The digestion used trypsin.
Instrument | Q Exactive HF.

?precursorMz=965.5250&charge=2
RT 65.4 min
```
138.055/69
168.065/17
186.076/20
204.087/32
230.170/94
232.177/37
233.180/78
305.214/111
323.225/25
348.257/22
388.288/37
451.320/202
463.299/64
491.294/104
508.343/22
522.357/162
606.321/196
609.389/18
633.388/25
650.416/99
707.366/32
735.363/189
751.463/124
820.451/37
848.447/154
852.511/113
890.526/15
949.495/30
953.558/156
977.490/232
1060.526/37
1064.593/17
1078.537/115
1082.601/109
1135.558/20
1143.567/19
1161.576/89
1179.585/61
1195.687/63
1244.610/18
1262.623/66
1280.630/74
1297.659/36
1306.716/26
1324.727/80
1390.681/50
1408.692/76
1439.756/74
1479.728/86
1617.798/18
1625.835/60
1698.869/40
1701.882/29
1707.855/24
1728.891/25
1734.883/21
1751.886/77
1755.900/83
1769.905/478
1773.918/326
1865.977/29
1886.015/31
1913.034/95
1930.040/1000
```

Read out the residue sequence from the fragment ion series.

From precursor m/z 965.5250 and charge 2+, the neutral mass comes to 1929.035 Da.

Take water plus a proton (19.018) as the start and read the y series from the C-terminus:
y1 451.320: +432.302 = K(+304.21)
y2 522.357: +71.037 = A
y3 650.416: +128.059 = Q
y4 751.463: +101.047 = T
y5 852.511: +101.048 = T
y6 953.558: +101.047 = T
y7 1082.601: +129.043 = E
y8 1195.687: +113.086 = L/I
y9 1324.727: +129.040 = E
y10 1439.756: +115.029 = D
Final y -> MH+: 490.29 = W with the terminal +304.21

Reading from the N-terminal end, the b series starts at a proton (1.007):
b1 491.294: +490.287 = W with the terminal +304.21
b2 606.321: +115.027 = D
b3 735.363: +129.042 = E
b4 848.447: +113.084 = L/I
b5 977.490: +129.043 = E
b6 1078.537: +101.047 = T
b7 1179.585: +101.048 = T
b8 1280.630: +101.045 = T
b9 1408.692: +128.062 = Q
b10 1479.728: +71.036 = A
Final b -> MH+ less water: 432.30 = K(+304.21)

The matching peptide is [+304.2071]-WDELETTTQAK[+304.2071]; 1929.034 Da is its calculated mass. Note that the steps do not separate L from I.

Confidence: 0.99
Annotated peaks: 305.214 -> intact tag; 451.320 -> y1; 463.299 -> a1; 491.294 -> b1; 522.357 -> y2; 606.321 -> b2; 633.388 -> y3-NH3; 650.416 -> y3; 707.366 -> a3; 735.363 -> b3; 751.463 -> y4; 820.451 -> a4; 848.447 -> b4; 852.511 -> y5; 949.495 -> a5; 953.558 -> y6; 977.490 -> b5; 1060.526 -> b6-H2O; 1064.593 -> y7-H2O; 1078.537 -> b6; 1082.601 -> y7; 1161.576 -> b7-H2O; 1179.585 -> b7; 1195.687 -> y8; 1262.623 -> b8-H2O; 1280.630 -> b8; 1306.716 -> y9-H2O; 1324.727 -> y9; 1390.681 -> b9-H2O; 1408.692 -> b9; 1439.756 -> y10; 1479.728 -> b10; 1930.040 -> precursor